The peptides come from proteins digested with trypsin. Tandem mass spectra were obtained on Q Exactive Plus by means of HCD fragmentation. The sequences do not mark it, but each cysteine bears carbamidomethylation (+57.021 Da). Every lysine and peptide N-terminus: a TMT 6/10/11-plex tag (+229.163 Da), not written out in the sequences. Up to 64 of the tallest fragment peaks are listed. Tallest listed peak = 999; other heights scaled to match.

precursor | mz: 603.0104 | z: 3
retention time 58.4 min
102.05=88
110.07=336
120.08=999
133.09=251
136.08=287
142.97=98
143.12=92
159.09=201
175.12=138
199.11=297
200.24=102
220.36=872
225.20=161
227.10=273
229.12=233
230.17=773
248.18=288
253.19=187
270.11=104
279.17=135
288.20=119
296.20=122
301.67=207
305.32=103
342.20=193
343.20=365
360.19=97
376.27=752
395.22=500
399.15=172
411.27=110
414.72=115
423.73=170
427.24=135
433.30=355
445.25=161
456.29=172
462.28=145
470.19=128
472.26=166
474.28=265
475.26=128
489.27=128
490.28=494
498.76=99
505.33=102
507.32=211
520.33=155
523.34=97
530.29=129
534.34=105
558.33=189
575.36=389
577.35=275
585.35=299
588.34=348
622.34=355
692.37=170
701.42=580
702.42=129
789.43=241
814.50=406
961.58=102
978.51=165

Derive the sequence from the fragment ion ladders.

The precursor m/z of 603.0104 at charge 3+ translates to a neutral mass of 1806.009 Da.

y series read C-terminus first; origin at water plus a proton (19.018):
y1 376.27: +357.25 = K(+229.16)
y2 433.30: +57.03 = G
y3 520.33: +87.03 = S
y4 577.35: +57.02 = G
y5 692.37: +115.02 = tentatively D
y6 789.43: +97.06 = P
Gap between the last y ion and the whole peptide (MH+): 1017.59 = a gap, not read here

b ions: N-terminus first, starting mass one proton (1.007):
b 588.34: +587.33 = a gap, not read here
b 701.42: +113.08 = L/I
b 814.50: +113.08 = L/I

Between the cleavages of b 814.50 and y 789.43, by the precursor mass: 204.09 = a gap (could be F + G, in either order)

Result: [587.33]LL[204.09]P[115.02]GSGK, incomplete where a mass is shown. Each L may be isoleucine.

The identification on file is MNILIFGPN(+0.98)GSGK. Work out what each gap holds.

587.33 Da is (+229.16)-MNI, whose residues add up to 587.330.
204.09 Da is FG, whose residues add up to 204.090.
115.02 Da is N(+0.98), whose residues add up to 115.027.
The whole peptide comes to 1806.012 Da, against 1806.009 measured.

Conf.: high
Matched peaks:
m/z 376.27: y1 +K
m/z 433.30: y2 +G
m/z 520.33: y3 +S
m/z 577.35: y4 +G
m/z 692.37: y5 +N(+0.98)
m/z 789.43: y6 +P
m/z 395.22: y6++
m/z 423.73: y7++ +G
m/z 588.34: b3 +MNI
m/z 701.42: b4 +L
m/z 814.50: b5 +I
m/z 414.72: y7-H2O++
m/z 270.11: internal GPN(+0.98)
m/z 120.08: imm F
m/z 230.17: intact tag